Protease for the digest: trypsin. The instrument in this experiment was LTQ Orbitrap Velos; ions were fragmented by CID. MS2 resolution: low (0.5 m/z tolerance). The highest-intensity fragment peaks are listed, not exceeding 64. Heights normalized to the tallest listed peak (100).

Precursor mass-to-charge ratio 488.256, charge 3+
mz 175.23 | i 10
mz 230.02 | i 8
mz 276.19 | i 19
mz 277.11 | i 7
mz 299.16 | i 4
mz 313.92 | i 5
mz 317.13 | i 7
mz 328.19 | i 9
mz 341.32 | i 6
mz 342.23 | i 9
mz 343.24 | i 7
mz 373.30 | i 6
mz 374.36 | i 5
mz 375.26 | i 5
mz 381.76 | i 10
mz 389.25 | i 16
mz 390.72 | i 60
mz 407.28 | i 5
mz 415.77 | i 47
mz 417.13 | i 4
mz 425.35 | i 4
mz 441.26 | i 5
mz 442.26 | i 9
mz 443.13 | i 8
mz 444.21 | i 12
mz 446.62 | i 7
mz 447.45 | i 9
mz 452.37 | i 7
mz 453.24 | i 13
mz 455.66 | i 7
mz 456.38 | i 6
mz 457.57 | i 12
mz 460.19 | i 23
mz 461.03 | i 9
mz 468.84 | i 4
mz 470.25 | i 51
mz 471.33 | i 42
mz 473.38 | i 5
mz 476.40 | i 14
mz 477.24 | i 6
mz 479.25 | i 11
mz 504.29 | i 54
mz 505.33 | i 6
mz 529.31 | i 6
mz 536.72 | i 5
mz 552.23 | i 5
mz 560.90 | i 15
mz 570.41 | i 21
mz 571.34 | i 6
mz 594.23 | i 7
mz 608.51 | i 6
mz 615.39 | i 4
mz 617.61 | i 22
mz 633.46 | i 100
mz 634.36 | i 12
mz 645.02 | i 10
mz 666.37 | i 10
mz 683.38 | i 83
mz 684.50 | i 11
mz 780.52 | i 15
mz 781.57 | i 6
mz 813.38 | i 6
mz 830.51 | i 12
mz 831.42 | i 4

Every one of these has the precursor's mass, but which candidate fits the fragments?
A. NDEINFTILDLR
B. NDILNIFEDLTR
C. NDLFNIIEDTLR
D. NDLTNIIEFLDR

Choose B, NDILNIFEDLTR. b and y ions matched to peaks: 3 for A, 17 for B, 11 for C and 7 for D.

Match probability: 99%
Fragment ions:
m/z 175.23: y1
m/z 230.02: b2
m/z 276.19: y2
m/z 342.23: b6 2+
m/z 381.76: y6-H2O 2+
m/z 389.25: y3
m/z 390.72: y6 2+
m/z 415.77: b7 2+
m/z 447.45: y7 2+
m/z 456.38: b4
m/z 504.29: y4 or y8 2+
m/z 560.90: y9 2+
m/z 570.41: b5
m/z 571.34: b5 iso1
m/z 615.39: y5-H2O
m/z 617.61: y10 2+
m/z 633.46: y5
m/z 634.36: y5 iso1
m/z 645.02: b11 2+
m/z 683.38: b6
m/z 684.50: b6 iso1
m/z 780.52: y6
m/z 781.57: y6 iso1
m/z 830.51: b7
m/z 831.42: b7 iso1